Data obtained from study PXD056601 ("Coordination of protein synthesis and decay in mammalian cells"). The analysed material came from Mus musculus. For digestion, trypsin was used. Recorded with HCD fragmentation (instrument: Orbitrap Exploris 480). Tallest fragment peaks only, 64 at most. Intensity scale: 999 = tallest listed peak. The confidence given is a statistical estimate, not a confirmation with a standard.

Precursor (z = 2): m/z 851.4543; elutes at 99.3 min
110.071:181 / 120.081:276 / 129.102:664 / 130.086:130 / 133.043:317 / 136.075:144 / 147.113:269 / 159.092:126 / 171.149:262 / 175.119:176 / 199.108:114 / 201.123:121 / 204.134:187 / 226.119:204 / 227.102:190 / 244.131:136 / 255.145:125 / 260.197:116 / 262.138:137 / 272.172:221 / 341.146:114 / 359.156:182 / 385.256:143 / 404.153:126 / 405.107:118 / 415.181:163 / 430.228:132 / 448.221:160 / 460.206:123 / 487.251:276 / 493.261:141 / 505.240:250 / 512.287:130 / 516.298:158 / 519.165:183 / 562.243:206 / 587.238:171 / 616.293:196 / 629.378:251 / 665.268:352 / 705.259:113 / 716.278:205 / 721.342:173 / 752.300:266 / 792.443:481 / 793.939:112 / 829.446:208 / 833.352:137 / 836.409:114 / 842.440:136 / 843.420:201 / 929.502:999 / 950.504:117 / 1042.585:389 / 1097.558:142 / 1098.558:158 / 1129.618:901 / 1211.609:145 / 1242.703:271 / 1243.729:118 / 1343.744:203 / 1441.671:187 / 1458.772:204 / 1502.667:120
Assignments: [(929.502, "y7"), (1129.618, "y9"), (792.443, "y6"), (1042.585, "y8"), (1242.703, "y10"), (629.378, "y5"), (272.172, "y2"), (1458.772, "y12"), (226.119, "b2-H2O"), (1343.744, "y11"), (227.102, "b2-NH3"), (359.156, "b3"), (110.071, "imm(H)"), (175.119, "y1"), (516.298, "y4"), (136.075, "imm(Y)"), (385.256, "y3"), (244.131, "b2"), (842.440, "parent-H2O²⁺"), (255.145, "y2-NH3"), (460.206, "b4"), (201.123, "int LS"), (341.146, "b3-H2O"), (793.939, "y13²⁺")]
Putative peptide: DKDTLSIHYLMLPR
Estimated probability: 99%
Theoretical neutral mass: 1700.8920 Da; Mass error: +1.2 ppm; Matched intensity: 45%; Cleavages seen: 13 of 13; From protein: Isoleucine--tRNA ligase, cytoplasmic (Iars1, Q8BU30); Protein positions: 795-808; Taxon: Mus musculus; Neutral mass: 1700.894 Da